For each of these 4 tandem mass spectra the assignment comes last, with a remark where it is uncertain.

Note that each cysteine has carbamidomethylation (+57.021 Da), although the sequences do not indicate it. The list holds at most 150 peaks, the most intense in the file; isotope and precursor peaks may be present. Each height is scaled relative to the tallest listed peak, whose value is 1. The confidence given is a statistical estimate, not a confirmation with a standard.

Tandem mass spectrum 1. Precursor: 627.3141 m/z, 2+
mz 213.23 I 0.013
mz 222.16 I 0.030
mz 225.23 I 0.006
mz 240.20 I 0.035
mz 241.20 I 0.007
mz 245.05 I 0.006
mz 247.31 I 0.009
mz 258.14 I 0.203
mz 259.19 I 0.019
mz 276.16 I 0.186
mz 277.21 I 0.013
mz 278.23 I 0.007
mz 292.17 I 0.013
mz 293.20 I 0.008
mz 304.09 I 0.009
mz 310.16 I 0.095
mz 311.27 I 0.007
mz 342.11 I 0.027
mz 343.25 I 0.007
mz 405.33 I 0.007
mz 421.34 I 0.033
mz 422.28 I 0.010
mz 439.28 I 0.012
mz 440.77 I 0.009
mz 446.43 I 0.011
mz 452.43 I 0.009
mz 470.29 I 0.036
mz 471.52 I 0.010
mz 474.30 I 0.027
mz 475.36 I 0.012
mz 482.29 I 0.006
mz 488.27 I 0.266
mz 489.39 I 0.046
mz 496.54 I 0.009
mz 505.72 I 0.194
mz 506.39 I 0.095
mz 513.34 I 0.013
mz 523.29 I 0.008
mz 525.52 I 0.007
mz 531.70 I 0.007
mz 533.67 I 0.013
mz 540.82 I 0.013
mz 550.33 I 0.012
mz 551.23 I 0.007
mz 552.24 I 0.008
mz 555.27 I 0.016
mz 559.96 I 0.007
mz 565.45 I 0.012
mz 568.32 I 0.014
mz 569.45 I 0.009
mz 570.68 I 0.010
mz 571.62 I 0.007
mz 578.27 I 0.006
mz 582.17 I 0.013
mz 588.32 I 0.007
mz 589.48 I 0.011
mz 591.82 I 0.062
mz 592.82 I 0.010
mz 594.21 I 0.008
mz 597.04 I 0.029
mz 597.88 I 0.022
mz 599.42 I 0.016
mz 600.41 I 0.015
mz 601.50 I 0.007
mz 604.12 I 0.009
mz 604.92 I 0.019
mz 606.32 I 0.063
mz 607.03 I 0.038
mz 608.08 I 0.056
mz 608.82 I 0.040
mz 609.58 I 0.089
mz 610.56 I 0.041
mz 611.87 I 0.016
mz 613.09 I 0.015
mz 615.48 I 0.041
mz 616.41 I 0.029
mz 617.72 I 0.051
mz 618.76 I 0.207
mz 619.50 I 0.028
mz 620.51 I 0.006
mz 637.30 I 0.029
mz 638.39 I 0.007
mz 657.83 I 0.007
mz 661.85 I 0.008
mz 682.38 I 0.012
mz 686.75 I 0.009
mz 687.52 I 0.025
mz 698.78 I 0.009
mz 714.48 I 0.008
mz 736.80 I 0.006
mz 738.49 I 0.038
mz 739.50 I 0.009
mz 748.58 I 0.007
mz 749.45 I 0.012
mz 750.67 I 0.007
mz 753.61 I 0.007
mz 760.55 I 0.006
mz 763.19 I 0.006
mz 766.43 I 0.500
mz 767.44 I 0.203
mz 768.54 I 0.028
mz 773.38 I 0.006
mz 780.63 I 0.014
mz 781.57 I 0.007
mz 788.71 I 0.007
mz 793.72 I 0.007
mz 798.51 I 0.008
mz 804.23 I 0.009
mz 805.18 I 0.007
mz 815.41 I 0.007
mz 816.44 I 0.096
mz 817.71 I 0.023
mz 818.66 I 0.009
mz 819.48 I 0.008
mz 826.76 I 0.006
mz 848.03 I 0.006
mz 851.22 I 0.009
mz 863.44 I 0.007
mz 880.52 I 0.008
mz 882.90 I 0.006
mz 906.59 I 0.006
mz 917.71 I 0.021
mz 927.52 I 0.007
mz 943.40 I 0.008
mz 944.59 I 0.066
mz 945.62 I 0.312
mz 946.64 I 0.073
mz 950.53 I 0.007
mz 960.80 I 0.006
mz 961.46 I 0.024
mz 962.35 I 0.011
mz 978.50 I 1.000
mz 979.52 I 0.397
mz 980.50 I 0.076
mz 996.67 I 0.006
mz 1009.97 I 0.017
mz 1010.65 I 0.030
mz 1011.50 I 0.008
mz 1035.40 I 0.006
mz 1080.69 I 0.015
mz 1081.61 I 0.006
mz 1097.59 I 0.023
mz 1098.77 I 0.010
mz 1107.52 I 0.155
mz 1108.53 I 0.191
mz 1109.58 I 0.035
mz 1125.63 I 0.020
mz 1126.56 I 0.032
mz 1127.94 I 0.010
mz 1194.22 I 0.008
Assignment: RFGIYEPDEK [very high]
Mods: none; Taxon: Saccharomyces cerevisiae
Ion assignments: 488.27 = y4, 1097.59 = y9, 474.30 = b4, 637.30 = b5, 766.43 = b6, 978.50 = b8, 1107.52 = b9, 258.14 = y2-H2O, 470.29 = y4-H2O, 310.16 = b5-H2O++, 961.46 = b8-NH3, 738.49 = a6, 276.16 = y2 or a2, 489.39 = y4 iso1, 638.39 = b5 iso1, 767.44 = b6 iso1, 962.35 = b8-NH3 iso1, 979.52 = b8 iso1, 1098.77 = y9 iso1

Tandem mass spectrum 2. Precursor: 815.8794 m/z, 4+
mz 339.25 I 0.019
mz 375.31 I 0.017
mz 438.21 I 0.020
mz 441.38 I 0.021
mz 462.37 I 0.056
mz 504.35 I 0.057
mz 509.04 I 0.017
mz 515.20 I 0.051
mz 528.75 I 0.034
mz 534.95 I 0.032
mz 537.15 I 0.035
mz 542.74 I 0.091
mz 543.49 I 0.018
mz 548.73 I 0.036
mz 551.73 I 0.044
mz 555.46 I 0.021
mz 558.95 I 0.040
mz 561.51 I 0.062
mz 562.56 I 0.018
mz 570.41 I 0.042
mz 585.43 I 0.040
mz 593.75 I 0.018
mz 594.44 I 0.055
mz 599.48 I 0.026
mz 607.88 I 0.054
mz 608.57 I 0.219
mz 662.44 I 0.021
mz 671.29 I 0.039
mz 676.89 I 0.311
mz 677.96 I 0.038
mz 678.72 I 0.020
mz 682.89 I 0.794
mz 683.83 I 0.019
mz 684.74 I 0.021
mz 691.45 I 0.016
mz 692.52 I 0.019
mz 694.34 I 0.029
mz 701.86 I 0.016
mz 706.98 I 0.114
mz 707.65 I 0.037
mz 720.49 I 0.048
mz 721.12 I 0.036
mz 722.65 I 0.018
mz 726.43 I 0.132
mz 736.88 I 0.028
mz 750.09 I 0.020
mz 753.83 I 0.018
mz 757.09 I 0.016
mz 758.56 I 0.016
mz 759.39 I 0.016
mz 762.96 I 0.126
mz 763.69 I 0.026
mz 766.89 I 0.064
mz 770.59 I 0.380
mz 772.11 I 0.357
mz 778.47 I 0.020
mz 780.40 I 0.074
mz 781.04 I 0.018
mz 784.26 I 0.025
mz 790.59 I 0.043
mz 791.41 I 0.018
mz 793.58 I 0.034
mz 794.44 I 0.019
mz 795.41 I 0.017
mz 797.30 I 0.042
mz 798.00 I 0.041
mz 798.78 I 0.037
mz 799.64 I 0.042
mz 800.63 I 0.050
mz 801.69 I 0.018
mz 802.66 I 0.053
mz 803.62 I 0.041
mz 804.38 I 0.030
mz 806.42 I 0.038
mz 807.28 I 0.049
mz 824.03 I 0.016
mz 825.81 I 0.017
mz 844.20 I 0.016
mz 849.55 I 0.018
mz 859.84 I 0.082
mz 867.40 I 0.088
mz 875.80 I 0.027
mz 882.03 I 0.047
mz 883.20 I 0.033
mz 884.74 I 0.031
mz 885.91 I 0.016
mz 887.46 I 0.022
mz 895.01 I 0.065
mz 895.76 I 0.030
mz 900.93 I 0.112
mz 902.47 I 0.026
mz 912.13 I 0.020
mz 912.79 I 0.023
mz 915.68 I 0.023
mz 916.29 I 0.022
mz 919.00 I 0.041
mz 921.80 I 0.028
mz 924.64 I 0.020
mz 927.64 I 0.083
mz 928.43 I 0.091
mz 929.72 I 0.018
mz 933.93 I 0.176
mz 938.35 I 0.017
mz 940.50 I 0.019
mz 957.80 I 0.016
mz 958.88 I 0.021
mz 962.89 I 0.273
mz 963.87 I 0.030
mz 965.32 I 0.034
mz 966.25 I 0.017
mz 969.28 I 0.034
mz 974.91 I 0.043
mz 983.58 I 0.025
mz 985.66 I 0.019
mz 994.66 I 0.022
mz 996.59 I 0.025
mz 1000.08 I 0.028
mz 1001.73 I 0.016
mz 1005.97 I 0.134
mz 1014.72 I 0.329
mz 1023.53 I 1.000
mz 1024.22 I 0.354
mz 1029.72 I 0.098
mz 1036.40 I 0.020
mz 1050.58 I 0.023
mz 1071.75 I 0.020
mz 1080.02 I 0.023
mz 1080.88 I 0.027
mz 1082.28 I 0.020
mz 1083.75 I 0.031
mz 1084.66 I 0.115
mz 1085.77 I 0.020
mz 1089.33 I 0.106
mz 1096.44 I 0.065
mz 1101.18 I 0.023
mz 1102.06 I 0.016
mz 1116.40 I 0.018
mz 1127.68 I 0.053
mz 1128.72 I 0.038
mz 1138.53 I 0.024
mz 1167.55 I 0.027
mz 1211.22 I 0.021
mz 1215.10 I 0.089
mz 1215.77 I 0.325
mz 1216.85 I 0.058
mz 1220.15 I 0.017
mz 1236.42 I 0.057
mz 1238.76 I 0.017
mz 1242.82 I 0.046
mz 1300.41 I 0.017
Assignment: NDHANTAFWTGKWYSTGLGYMAWTQPTR [low]
Ion assignments: 859.84 = y7, 1023.53 = y17++, 682.89 = y17+++, 1215.77 = b11, 608.57 = b11++, 770.59 = y6-H2O, 1014.72 = y17-H2O++, 1029.72 = a9 or b27+++, 1216.85 = b11 iso1

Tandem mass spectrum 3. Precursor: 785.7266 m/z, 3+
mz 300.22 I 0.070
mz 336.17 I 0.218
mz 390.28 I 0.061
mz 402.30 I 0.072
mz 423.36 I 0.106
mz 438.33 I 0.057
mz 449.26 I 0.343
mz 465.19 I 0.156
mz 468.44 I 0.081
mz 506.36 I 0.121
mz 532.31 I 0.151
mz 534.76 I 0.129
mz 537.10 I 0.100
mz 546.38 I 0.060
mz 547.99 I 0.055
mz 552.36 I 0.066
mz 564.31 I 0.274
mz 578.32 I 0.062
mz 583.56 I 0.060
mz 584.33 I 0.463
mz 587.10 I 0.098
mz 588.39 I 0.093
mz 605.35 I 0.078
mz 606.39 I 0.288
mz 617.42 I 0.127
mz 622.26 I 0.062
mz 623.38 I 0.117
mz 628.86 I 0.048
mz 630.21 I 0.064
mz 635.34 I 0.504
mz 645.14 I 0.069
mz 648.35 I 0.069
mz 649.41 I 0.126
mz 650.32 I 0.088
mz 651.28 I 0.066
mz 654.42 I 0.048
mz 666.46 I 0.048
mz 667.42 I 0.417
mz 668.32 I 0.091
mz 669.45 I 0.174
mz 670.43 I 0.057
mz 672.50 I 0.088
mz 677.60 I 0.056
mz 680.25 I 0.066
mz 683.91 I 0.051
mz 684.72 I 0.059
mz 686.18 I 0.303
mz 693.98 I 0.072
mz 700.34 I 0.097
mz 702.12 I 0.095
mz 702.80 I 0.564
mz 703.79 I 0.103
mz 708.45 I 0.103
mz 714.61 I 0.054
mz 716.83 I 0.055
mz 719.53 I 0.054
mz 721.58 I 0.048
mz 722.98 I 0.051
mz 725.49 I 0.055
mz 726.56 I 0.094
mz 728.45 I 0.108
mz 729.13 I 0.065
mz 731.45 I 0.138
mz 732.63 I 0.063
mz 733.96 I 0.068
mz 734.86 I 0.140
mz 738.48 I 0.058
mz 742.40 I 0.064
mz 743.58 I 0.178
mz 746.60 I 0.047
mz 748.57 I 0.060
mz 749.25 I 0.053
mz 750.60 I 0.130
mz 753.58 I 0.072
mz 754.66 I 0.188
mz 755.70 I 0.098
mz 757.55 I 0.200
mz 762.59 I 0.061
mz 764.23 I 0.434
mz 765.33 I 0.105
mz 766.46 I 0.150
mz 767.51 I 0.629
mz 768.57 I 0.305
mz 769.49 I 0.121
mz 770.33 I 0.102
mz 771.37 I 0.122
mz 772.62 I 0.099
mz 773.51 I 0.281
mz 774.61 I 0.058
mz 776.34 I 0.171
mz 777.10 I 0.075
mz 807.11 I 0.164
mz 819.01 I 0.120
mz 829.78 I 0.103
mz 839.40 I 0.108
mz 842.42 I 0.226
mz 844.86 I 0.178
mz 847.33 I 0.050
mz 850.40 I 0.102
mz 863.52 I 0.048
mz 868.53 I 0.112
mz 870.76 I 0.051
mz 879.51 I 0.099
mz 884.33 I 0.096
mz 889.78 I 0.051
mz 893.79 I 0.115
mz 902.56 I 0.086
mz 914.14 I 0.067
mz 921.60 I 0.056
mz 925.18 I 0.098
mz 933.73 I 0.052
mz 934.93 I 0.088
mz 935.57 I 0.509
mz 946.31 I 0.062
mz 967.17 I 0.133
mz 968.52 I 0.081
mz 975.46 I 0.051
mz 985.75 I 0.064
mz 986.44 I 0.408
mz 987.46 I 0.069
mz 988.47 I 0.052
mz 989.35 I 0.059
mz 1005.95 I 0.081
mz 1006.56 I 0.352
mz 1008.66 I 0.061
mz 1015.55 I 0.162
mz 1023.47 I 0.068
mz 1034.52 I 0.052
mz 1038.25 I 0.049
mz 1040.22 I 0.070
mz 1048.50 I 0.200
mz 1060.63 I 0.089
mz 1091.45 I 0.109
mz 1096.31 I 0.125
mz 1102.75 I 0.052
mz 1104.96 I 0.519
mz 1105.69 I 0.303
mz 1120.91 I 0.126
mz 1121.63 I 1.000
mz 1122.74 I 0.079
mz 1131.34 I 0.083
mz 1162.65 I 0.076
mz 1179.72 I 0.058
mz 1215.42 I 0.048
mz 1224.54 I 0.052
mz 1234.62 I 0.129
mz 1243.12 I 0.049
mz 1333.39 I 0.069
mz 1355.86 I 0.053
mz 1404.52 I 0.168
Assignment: GENTDLIVFAASEELVDEYLK [high]
Mods: none; Taxon: Saccharomyces cerevisiae
Ion assignments: 423.36 = y3, 552.36 = y4, 667.42 = y5, 766.46 = y6, 879.51 = y7, 1008.66 = y8, 1224.54 = y10, 648.35 = y11++, 683.91 = y12++, 757.55 = y13++, 807.11 = y14++, 863.52 = y15++, 402.30 = b4, 630.21 = b6, 743.58 = b7, 842.42 = b8, 1060.63 = b10, 902.56 = b17++, 967.17 = b18++, 1048.50 = b19++, 1104.96 = b20++, 649.41 = y5-H2O, 1096.31 = b20-H2O++, 668.32 = y5 iso1

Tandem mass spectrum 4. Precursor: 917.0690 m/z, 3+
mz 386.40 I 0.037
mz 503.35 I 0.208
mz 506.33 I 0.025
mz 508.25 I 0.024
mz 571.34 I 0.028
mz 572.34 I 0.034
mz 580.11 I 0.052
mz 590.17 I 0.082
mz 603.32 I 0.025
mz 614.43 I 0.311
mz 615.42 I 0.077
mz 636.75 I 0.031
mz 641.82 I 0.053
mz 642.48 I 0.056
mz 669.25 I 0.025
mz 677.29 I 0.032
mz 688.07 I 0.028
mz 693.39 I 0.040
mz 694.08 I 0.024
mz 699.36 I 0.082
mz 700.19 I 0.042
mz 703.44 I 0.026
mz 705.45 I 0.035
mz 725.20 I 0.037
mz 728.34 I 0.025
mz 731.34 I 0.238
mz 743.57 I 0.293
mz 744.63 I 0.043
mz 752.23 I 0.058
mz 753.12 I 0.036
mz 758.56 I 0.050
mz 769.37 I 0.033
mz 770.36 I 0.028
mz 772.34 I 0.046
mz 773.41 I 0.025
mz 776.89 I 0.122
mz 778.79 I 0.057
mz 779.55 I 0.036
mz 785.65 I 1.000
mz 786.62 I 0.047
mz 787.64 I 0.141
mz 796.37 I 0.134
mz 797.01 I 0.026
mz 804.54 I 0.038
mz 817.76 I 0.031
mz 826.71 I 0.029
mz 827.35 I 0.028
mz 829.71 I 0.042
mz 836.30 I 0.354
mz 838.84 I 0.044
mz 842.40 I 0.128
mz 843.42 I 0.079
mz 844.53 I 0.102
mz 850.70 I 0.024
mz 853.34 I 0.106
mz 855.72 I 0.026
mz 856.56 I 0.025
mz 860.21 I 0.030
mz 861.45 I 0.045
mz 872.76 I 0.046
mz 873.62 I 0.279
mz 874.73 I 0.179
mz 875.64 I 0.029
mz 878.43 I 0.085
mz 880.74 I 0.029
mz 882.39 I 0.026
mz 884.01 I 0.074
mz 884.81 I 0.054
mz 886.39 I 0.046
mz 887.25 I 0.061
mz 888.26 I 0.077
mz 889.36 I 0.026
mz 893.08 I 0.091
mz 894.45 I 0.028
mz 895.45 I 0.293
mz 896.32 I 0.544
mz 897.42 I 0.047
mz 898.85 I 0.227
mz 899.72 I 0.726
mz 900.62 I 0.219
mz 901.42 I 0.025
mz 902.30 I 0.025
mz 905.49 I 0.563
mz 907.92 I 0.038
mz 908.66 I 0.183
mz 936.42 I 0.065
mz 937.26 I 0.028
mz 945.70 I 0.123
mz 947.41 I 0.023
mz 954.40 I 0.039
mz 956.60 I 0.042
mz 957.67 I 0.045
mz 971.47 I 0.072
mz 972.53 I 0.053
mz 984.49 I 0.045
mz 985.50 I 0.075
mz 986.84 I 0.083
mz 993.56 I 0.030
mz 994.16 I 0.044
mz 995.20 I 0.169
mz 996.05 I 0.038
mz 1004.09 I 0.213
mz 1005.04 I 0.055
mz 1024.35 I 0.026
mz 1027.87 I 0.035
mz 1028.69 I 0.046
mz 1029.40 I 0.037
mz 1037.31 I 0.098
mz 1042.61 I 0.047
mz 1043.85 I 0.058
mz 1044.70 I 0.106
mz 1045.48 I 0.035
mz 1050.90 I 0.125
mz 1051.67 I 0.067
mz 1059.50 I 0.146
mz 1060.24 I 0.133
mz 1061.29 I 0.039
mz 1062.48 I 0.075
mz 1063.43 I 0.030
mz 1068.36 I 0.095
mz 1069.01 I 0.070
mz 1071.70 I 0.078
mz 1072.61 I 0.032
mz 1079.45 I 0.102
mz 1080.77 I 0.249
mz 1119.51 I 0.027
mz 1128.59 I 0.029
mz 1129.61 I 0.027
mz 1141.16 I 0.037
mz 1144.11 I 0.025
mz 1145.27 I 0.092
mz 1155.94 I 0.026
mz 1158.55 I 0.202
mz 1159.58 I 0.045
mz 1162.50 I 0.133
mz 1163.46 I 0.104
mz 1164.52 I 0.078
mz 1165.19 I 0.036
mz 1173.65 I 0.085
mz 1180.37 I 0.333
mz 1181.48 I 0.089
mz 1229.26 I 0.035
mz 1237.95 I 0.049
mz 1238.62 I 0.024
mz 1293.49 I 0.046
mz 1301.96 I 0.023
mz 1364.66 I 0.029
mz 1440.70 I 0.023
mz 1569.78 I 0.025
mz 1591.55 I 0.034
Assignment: TDDEESSNSNTPSNINSDVEPIEQK [very high]
Mods: none; Taxon: Saccharomyces cerevisiae
Ion assignments: 614.43 = y5, 743.57 = y6, 842.40 = y7, 1044.70 = y9, 1158.55 = y10, 1569.78 = y14, 785.65 = y14++, 836.30 = y15++, 893.08 = y16++, 1037.31 = y19++, 1080.77 = y20++, 1145.27 = y21++, 590.17 = b5, 677.29 = b6, 878.43 = b8, 1079.45 = b10, 1180.37 = b11, 1364.66 = b13, 796.37 = b15++, 853.34 = b16++, 1004.09 = b19++, 1068.36 = b20++, 1173.65 = b22++, 1162.50 = b11-H2O, 844.53 = b16-H2O++, 995.20 = b19-H2O++, 1059.50 = b20-H2O++, 615.42 = y5 iso1, 744.63 = y6 iso1, 843.42 = y7 iso1, 1159.58 = y10 iso1, 1181.48 = b11 iso1

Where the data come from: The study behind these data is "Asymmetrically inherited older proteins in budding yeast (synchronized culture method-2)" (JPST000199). The sample originates from Saccharomyces cerevisiae. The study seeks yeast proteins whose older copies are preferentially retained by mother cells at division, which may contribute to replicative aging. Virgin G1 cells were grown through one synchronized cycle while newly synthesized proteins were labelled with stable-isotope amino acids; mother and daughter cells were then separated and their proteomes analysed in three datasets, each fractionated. Cleavage enzyme: trypsin. Spectra were acquired on LTQ Orbitrap. MS2 resolution: low (0.5 m/z tolerance).